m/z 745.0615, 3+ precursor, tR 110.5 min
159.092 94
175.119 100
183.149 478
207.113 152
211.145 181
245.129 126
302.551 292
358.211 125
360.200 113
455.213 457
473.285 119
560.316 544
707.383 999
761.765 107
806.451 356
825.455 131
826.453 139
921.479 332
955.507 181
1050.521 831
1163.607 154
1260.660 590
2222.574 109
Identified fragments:
mz,ion
175.119,y1 +R
360.200,y3 +QG
473.285,y4 +I
560.316,y5 +S
707.383,y6 +F
806.451,y7 +V
921.479,y8 +D
1050.521,y9 +E
1163.607,y10 +I
1260.660,y11 +P
825.455,b7-NH3
955.507,b8-H2O
183.149,PI-CO internal
211.145,PI internal
245.129,PF internal
358.211,PFL internal
455.213,PIED internal
826.453,b7-NH3 iso1
Likeliest peptide: QLDKPFLMPIEDVFSIQGR
Match confidence: very high, 99%
Also possible: n/a
Mods: none
Matched intensity: 89%
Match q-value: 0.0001
Protein match: Elongation factor Tu (KK1_009901, A0A151TUE2)
Residues: 262-280
Species: Cajanus cajan
Neutral mass: 2232.163 Da
Order taken from the database: Q1-M8, Q17-G18

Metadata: Species: Cajanus cajan. Sample details: material: leaf. Digested with trypsin. The spectra were recorded on Q Exactive HF.